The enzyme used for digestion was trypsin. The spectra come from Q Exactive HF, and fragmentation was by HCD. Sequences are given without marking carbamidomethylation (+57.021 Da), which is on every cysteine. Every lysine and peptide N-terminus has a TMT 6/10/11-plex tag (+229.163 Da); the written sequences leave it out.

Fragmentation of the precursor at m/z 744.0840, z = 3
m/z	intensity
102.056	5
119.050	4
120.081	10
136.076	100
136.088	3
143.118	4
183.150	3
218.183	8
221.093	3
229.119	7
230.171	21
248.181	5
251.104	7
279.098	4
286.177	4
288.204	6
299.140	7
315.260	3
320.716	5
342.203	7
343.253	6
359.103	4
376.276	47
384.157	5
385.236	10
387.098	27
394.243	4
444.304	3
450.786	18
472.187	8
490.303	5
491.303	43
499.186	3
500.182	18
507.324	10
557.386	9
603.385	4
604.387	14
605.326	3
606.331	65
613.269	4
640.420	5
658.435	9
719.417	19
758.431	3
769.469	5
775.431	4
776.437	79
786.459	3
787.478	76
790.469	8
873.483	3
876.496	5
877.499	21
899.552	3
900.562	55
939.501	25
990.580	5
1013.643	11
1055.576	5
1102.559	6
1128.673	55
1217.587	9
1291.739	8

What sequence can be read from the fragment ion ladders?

Precursor m/z 744.0840, charge 3+, neutral mass 2229.230 Da.

The y ladder begins at 19.018 (water plus a proton) and is read from the C-terminus:
y1 376.276: +357.258 = K(+229.16)
y2 491.303: +115.027 = D
y3 606.331: +115.028 = D
y4 719.417: +113.086 = L/I
y5 776.437: +57.020 = G
y6 939.501: +163.064 = Y
y7 1102.559: +163.058 = Y
y8 1217.587: +115.028 = D
Step from the last y ion to MH+: 1012.65 = a gap, not read here

b ions in order from the N-terminus, measured from a proton (1.007):
b1 343.253: +342.246 = L/I with the terminal +229.16
b2 444.304: +101.051 = T
b3 557.386: +113.082 = L/I
b4 658.435: +101.049 = T
b5 787.478: +129.043 = E
b6 900.562: +113.084 = L/I
b7 1013.643: +113.081 = L/I
b8 1128.673: +115.030 = D
b9 1291.739: +163.066 = Y

This spectrum was matched to LTLTELIDYYGIDDK, which has a computed mass of 2229.219 Da. The steps do not tell L from I, so the letters chosen there are not shown by the ladders.

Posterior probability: 99%
Peak assignments: [(376.276, "y1"), (491.303, "y2"), (606.331, "y3"), (719.417, "y4"), (776.437, "y5"), (939.501, "y6"), (1102.559, "y7"), (1217.587, "y8"), (343.253, "b1"), (444.304, "b2"), (557.386, "b3"), (658.435, "b4"), (787.478, "b5"), (900.562, "b6"), (1013.643, "b7"), (1128.673, "b8"), (1291.739, "b9"), (758.431, "y5-H2O"), (640.420, "b4-H2O"), (769.469, "b5-H2O"), (315.260, "a1"), (221.093, "internal YG"), (229.119, "internal ID"), (251.104, "internal DY-CO"), (279.098, "internal DY"), (342.203, "internal LID"), (384.157, "internal YYG"), (499.186, "internal DYYG"), (102.056, "E immonium"), (136.076, "Y immonium"), (230.171, "cleaved tag")]